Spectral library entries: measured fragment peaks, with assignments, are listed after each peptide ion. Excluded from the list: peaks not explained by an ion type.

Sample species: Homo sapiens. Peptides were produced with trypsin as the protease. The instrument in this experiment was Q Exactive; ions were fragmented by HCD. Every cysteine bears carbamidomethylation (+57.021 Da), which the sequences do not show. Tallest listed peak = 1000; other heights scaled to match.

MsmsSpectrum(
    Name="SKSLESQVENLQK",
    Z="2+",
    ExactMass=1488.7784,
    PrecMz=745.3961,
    masses=np.array([101.071, 102.055, 129.102, 130.086, 147.112, 173.128, 198.123, 199.108, 200.140, 201.123, 216.134, 228.135, 244.093, 257.160, 258.145, 275.171, 285.155, 286.139, 303.165, 330.165, 371.228, 388.254, 399.225, 416.250, 444.210, 502.297, 527.283, 545.292, 614.316, 631.339, 730.406, 736.389, 736.883, 760.388, 841.440, 858.466, 859.456, 945.497, 988.497, 1056.533, 1074.540, 1102.530, 1187.622, 1215.623, 1256.644, 1257.640, 1274.655, 1343.686]),
    heights=np.array([48, 16, 1000, 65, 96, 71, 78, 17, 30, 45, 263, 16, 14, 39, 110, 88, 51, 28, 83, 32, 60, 76, 16, 37, 14, 110, 16, 61, 37, 103, 87, 35, 55, 34, 35, 63, 47, 317, 50, 31, 229, 60, 133, 47, 38, 46, 361, 14]),
    annotation=["immonium Q", "immonium E", "y1-H2O", "y1-NH3", "y1", "int SL-CO", "b2-H2O", "b2-NH3", "int QV-CO", "int SL", "b2", "int QV", "int EN", "y2-H2O", "y2-NH3", "y2", "b3-H2O", "b3-NH3", "b3", "int SLE", "y3-NH3", "y3", "b4-NH3", "b4", "int ESQV", "y4", "b5-H2O", "b5", "b6-H2O", "y5", "y6", "parent-H2O^2+", "parent-NH3^2+", "b7", "b8-H2O", "y7", "b8", "y8", "b9", "y9-H2O", "y9", "b10", "y10", "b11", "y11-H2O", "y11-NH3", "y11", "b12"]
)
Assignment confidence: 0.99

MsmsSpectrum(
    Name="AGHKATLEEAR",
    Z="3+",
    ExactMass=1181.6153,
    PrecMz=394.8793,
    masses=np.array([101.071, 102.055, 110.071, 129.066, 158.092, 175.119, 229.129, 246.156, 248.115, 266.125, 274.650, 323.182, 357.188, 371.199, 375.198, 447.245, 465.257, 486.230, 504.240, 527.785, 548.294, 566.306, 617.324, 700.362, 718.371, 771.399, 789.408, 917.507]),
    heights=np.array([87, 65, 353, 89, 109, 337, 96, 574, 40, 143, 60, 30, 102, 29, 537, 53, 129, 282, 1000, 25, 162, 131, 217, 25, 90, 31, 234, 94]),
    annotation=["a2", "immonium E", "immonium H", "b2", "y1-NH3", "y1", "y2-NH3", "y2", "b3-H2O", "b3", "b6-H2O^2+", "int GHK", "y3-H2O", "y10^3+", "y3", "b5-H2O", "b5", "y4-H2O", "y4", "y9^2+", "b6-H2O", "b6", "y5", "y6-H2O", "y6", "y7-H2O", "y7", "y8"]
)
Assignment confidence: 0.99

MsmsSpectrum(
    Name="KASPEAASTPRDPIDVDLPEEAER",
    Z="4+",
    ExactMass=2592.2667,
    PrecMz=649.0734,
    masses=np.array([102.055, 171.112, 175.119, 187.107, 199.107, 200.139, 215.102, 227.102, 287.171, 298.139, 330.129, 356.144, 356.665, 365.671, 375.198, 413.208, 422.213, 427.182, 456.208, 504.240, 513.265, 540.265, 584.302, 606.302, 615.271, 633.282, 654.828, 655.337, 711.371, 712.327, 713.308, 724.363, 730.334, 742.366, 759.878, 760.377, 768.884, 818.417, 843.417, 866.926, 875.931, 932.474, 958.444, 961.462, 1096.525, 1172.536, 1211.600]),
    heights=np.array([26, 22, 109, 52, 64, 30, 55, 91, 59, 16, 32, 22, 31, 515, 58, 20, 29, 17, 18, 171, 37, 23, 50, 50, 30, 224, 26, 53, 104, 20, 22, 31, 1000, 26, 22, 32, 435, 48, 94, 52, 816, 76, 85, 19, 52, 17, 28]),
    annotation=["immonium E", "int TP-CO", "y1", "int DV-CO", "int TP", "b2", "int DV", "int PE", "b3", "int PEA", "int DVD", "int PEE", "y6-H2O^2+", "y6^2+", "y3", "b9-H2O^2+", "b9^2+", "int PEEA", "int PEAAS", "y4", "b5", "int PIDVD", "b6", "b12^2+", "y5-H2O", "y5", "b13^2+", "b7", "b14^2+", "y6-H2O", "y6-NH3", "b8-H2O", "y6", "b8", "b15-H2O^2+", "b15-NH3^2+", "b15^2+", "b16^2+", "b9", "b17-H2O^2+", "b17^2+", "b18^2+", "y8", "y17-NH3^2+", "y20-H2O^2+", "y10", "b12"]
)
Assignment confidence: 0.99

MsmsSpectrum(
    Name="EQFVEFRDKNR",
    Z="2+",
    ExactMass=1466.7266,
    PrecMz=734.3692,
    masses=np.array([102.055, 112.087, 120.081, 157.108, 158.092, 175.119, 240.098, 241.081, 258.108, 272.135, 289.161, 376.186, 387.165, 400.229, 405.176, 409.715, 417.256, 418.229, 486.233, 504.244, 514.271, 515.257, 532.283, 597.306, 605.818, 633.284, 660.841, 661.337, 669.847, 671.358, 725.362, 725.859, 818.425, 835.450, 936.454, 947.468, 964.494, 1033.472, 1046.535, 1051.481, 1063.557, 1179.578, 1193.602, 1210.632, 1275.611, 1293.619]),
    heights=np.array([46, 59, 71, 25, 11, 296, 120, 33, 196, 42, 43, 21, 107, 51, 76, 24, 586, 200, 22, 18, 24, 28, 109, 45, 72, 11, 37, 84, 257, 28, 880, 1000, 100, 40, 55, 172, 24, 41, 93, 542, 19, 45, 130, 11, 32, 169]),
    annotation=["a1", "immonium R-NH3", "immonium F", "y1-H2O", "y1-NH3", "y1", "b2-H2O", "b2-NH3", "b2", "y2-NH3", "y2", "int FVE", "b3-H2O", "y3-NH3", "b3", "y6-NH3^2+", "y3", "y6^2+", "b4-H2O", "b4", "y4-H2O", "y4-NH3", "y4", "y9-NH3^2+", "y9^2+", "b5", "y10-H2O^2+", "y10-NH3^2+", "y10^2+", "y5-NH3", "parent-H2O^2+", "parent-NH3^2+", "y6-NH3", "y6", "b7", "y7-NH3", "y7", "b8-H2O", "y8-NH3", "b8", "y8", "b9", "y9-NH3", "y9", "b10-H2O", "b10"]
)
Assignment confidence: 0.99

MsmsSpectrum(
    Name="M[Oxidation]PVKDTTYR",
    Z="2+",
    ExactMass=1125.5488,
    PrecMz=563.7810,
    masses=np.array([157.107, 175.119, 181.097, 217.100, 245.095, 280.164, 326.153, 344.163, 392.202, 408.259, 439.228, 441.736, 490.263, 531.781, 540.276, 554.775, 655.302, 783.396, 882.464, 979.516]),
    heights=np.array([31, 333, 188, 33, 108, 133, 35, 154, 77, 23, 39, 36, 212, 1000, 368, 227, 631, 648, 267, 271]),
    annotation=["y1-H2O", "y1", "b2-CH4SO", "a2", "b2", "b3-CH4SO", "b3-H2O", "b3", "y6^2+", "b4-CH4SO", "y3", "y7^2+", "y8^2+", "parent-CH4SO^2+", "y4", "parent-H2O^2+", "y5", "y6", "y7", "y8"]
)
Assignment confidence: 0.99